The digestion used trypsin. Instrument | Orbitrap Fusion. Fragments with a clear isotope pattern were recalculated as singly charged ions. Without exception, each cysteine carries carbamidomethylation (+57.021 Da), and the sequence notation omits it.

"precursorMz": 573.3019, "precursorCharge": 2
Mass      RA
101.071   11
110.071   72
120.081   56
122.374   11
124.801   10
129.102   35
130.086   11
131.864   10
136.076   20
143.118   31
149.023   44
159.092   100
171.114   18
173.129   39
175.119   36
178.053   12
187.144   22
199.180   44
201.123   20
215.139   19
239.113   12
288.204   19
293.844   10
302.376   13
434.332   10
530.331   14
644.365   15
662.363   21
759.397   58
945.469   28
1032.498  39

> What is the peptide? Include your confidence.
ISWDNIELR
Assignment confidence: 99%

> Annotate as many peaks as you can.
| m/z | ion |
|---|---|
| 175.119 | y1 |
| 288.204 | y2 |
| 530.331 | y4 |
| 644.365 | y5 |
| 759.397 | y6 |
| 945.469 | y7 |
| 1032.498 | y8 |
| 201.123 | b2 |
| 173.129 | a2 |
| 159.092 | W immonium |

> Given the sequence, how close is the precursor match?
The deviation from the calculated m/z of 573.3011 is +1.4 ppm.

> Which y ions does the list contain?
y1, y2, y4, y5, y6, y7 and y8.